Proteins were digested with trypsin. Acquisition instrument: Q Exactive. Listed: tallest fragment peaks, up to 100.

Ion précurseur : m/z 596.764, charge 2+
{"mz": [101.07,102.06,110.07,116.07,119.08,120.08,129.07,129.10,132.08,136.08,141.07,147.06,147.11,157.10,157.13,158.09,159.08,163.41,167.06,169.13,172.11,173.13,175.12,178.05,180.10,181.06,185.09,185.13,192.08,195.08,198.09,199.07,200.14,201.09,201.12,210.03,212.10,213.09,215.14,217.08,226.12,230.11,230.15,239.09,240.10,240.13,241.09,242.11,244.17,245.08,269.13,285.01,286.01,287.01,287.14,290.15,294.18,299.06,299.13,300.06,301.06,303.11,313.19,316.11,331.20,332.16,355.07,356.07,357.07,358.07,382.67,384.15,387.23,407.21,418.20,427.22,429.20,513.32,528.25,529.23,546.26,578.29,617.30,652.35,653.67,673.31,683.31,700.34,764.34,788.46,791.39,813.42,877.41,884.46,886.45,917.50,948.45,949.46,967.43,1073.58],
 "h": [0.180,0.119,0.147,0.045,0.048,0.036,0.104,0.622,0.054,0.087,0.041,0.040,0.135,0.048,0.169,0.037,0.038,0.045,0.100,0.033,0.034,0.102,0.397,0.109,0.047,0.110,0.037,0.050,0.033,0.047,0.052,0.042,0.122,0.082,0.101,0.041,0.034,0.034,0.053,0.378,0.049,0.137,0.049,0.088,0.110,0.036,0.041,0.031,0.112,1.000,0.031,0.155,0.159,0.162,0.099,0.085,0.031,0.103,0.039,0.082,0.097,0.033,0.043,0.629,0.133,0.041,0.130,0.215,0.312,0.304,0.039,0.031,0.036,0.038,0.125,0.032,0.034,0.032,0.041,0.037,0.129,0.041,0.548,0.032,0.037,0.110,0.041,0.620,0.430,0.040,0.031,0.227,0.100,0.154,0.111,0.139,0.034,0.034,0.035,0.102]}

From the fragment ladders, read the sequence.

Precursor neutral mass is 1191.513 Da (m/z 596.764, charge state 2+).

y series | from C-terminus | start H2O + H+ (19.018):
y1 175.12: +156.10 = R
y2 290.15: +115.03 = D
y3 418.20: +128.05 = Q
y4 546.26: +128.06 = Q
y5 617.30: +71.04 = A
y6 764.34: +147.04 = M(+15.99)
y7 877.41: +113.07 = L/I
y8 948.45: +71.04 = A
Last y -> MH+ (whole peptide): 244.07 = possibly D + E, or M(+15.99) + P (order not shown)

b series, N-terminal end first, starting from the mass of a proton (1.007):
b2 245.08: +244.07 = possibly D + E, or M(+15.99) + P (order not shown)
b3 316.11: +71.03 = A
b4 429.20: +113.09 = L/I

Putting the steps together: <244.07>ALM[+15.9949]AQQDR. This is not a full sequence. Any L could be I.

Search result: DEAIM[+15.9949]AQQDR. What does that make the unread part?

- DE: calculated 244.070, observed 244.07
The whole peptide comes to 1191.519 Da, against 1191.513 measured.

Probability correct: 99%
Peak identities: {"101.07": "Imm-Q", "102.06": "Imm-E", "158.09": "y1-NH3", "175.12": "y1", "217.08": "a2", "245.08": "b2", "290.15": "y2", "316.11": "b3", "332.16": "internal-AIM[+15.9949]", "382.67": "y6++", "418.20": "y3", "429.20": "b4", "528.25": "y4-H2O", "529.23": "y4-NH3", "546.26": "y4", "617.30": "y5", "700.34": "y6-CH4SO", "764.34": "y6", "813.42": "y7-CH4SO", "877.41": "y7", "884.46": "y8-CH4SO", "948.45": "y8", "949.46": "y8 13C"}